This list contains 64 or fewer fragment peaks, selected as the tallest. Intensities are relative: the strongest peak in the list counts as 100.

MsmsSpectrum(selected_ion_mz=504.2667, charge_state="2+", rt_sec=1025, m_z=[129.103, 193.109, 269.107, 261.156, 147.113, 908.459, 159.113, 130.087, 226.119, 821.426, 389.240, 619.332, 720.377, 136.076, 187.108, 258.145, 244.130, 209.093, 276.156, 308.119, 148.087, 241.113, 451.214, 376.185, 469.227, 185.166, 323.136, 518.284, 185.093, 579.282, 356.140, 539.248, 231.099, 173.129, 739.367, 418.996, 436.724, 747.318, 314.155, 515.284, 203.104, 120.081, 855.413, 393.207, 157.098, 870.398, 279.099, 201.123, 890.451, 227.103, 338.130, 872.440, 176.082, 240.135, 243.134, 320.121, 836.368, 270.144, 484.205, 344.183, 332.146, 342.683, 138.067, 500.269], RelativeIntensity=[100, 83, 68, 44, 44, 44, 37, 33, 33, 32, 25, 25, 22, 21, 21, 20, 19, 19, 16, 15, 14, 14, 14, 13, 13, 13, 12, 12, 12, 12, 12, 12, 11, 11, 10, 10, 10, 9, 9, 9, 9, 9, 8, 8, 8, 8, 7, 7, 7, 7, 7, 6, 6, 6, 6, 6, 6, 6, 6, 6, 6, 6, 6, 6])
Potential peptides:
  VSTTTELEK: 0.99
Mods: none | Mass error: +0.6 ppm | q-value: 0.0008 | Order taken from the database: none
Marked peaks: 129.103 [y1-H2O] | 130.087 [y1-NH3] | 147.113 [y1] | 159.113 [a2] | 187.108 [b2] | 258.145 [y2-H2O] | 270.144 [b3-H2O] | 276.156 [y2] | 332.146 [internal TTE] | 344.183 [internal TEL] | 389.240 [y3] | 500.269 [y4-H2O] | 518.284 [y4] | 619.332 [y5] | 720.377 [y6] | 821.426 [y7] | 890.451 [y8-H2O] | 908.459 [y8]
Probable co-eluting peptide: HMSLYDNK/2 at m/z 504.23, with 261.156 [y2] | 269.107 [b2] | 356.140 [b3] | 376.185 [y3] | 469.227 [b4] | 539.248 [y4] | 739.367 [y6] | 747.318 [b6]

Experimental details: Conditions of this sample: organism: Clostridium kluyveri-dominated enrichment culture; material: cell pellet; medium: mineral medium. The digestion used trypsin. How were the spectra acquired? On Q Exactive, using HCD.